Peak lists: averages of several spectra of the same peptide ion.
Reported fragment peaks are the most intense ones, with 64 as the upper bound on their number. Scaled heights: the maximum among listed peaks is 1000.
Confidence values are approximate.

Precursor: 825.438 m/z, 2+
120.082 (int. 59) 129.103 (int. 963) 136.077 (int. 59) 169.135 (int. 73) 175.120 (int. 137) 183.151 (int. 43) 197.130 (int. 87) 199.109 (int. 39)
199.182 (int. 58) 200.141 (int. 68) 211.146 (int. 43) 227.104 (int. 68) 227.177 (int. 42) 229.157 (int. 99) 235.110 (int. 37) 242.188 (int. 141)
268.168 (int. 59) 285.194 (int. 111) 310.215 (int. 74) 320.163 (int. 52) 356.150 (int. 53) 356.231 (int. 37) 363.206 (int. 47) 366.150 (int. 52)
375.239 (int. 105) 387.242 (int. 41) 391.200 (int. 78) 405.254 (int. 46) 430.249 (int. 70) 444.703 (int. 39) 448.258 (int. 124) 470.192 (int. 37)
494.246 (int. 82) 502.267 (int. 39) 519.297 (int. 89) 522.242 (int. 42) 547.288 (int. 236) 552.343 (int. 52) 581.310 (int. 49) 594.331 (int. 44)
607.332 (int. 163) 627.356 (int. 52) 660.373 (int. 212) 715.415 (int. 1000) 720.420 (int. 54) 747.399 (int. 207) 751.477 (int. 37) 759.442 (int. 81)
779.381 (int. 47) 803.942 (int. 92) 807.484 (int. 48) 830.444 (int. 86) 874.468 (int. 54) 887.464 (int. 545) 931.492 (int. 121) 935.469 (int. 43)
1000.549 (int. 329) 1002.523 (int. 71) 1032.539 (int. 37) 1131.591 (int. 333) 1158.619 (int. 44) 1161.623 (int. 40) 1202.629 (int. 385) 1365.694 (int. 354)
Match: (+43.01)-IKYAMIGDPTGALTR - fairly confident, 95%
PTMs: carbamylation on the N-terminus | Chemical formula: C72H120N20O22S | Monoisotopic mass: 1648.8607 Da | Share of listed intensity explained: 64% | Cleavages seen: 9 of 14 | Organism: Escherichia coli
Matched peaks:
120.082 (int. 59) [none] 129.103 (int. 963) [a1] 136.077 (int. 59) [imm Y] 169.135 (int. 73) [none] 175.120 (int. 137) [y1] 183.151 (int. 43) [none] 197.130 (int. 87) [none] 199.109 (int. 39) [int. PT]
199.182 (int. 58) [none] 200.141 (int. 68) [none] 211.146 (int. 43) [none] 227.104 (int. 68) [none] 227.177 (int. 42) [none] 229.157 (int. 99) [none] 235.110 (int. 37) [int. YA] 242.188 (int. 141) [none]
268.168 (int. 59) [b2-NH3] 285.194 (int. 111) [b2] 310.215 (int. 74) [none] 320.163 (int. 52) [none] 356.150 (int. 53) [none] 356.231 (int. 37) [none] 363.206 (int. 47) [int. KYA] 366.150 (int. 52) [int. YAM]
375.239 (int. 105) [none] 387.242 (int. 41) [none] 391.200 (int. 78) [none] 405.254 (int. 46) [none] 430.249 (int. 70) [b3-H2O] 444.703 (int. 39) [none] 448.258 (int. 124) [b3] 470.192 (int. 37) [none]
494.246 (int. 82) [int. KYAM] 502.267 (int. 39) [b4-NH3] 519.297 (int. 89) [b4] 522.242 (int. 42) [none] 547.288 (int. 236) [none] 552.343 (int. 52) [none] 581.310 (int. 49) [none] 594.331 (int. 44) [none]
607.332 (int. 163) [none] 627.356 (int. 52) [none] 660.373 (int. 212) [none] 715.415 (int. 1000) [y7] 720.420 (int. 54) [none] 747.399 (int. 207) [y14++] 751.477 (int. 37) [none] 759.442 (int. 81) [none]
779.381 (int. 47) [none] 803.942 (int. 92) [none] 807.484 (int. 48) [none] 830.444 (int. 86) [y8] 874.468 (int. 54) [none] 887.464 (int. 545) [y9] 931.492 (int. 121) [none] 935.469 (int. 43) [b8]
1000.549 (int. 329) [y10] 1002.523 (int. 71) [none] 1032.539 (int. 37) [none] 1131.591 (int. 333) [y11] 1158.619 (int. 44) [none] 1161.623 (int. 40) [none] 1202.629 (int. 385) [y12] 1365.694 (int. 354) [y13]

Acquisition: Source organism: Escherichia coli. Fragment ions were generated by HCD.